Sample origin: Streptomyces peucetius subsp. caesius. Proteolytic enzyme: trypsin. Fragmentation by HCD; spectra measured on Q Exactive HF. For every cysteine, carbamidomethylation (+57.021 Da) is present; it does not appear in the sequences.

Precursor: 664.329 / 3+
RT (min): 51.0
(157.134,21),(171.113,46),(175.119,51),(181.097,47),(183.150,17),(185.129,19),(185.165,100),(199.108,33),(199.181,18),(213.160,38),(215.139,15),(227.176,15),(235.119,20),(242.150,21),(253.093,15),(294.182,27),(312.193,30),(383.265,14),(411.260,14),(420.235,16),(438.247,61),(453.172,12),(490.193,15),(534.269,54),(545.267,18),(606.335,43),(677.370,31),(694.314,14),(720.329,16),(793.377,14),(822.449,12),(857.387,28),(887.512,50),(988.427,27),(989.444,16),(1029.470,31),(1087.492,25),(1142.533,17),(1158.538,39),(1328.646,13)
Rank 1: VIEGTYGIAVMHADFPDR
Confidence: 99%
Alternative assignments: -
Explained intensity: 37%; Bonds covered: 9 of 17; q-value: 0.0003; Residues the ladder does not order: V1-I2, E3-Y6, G7-I8, A13-D14, F15-D17
Peaks accounted for:
(157.134,21) unknown,(171.113,46) unknown,(175.119,51) y1,(181.097,47) unknown,(183.150,17) unknown,(185.129,19) unknown,(185.165,100) a2,(199.108,33) unknown,(199.181,18) unknown,(213.160,38) b2,(215.139,15) unknown,(227.176,15) unknown,(235.119,20) unknown,(242.150,21) internal GIA,(253.093,15) unknown,(294.182,27) unknown,(312.193,30) unknown,(383.265,14) unknown,(411.260,14) unknown,(420.235,16) unknown,(438.247,61) unknown,(453.172,12) unknown,(490.193,15) unknown,(534.269,54) y4,(545.267,18) unknown,(606.335,43) unknown,(677.370,31) unknown,(694.314,14) unknown,(720.329,16) y6,(793.377,14) unknown,(822.449,12) unknown,(857.387,28) y7,(887.512,50) unknown,(988.427,27) y8,(989.444,16) unknown,(1029.470,31) unknown,(1087.492,25) y9,(1142.533,17) unknown,(1158.538,39) y10,(1328.646,13) y12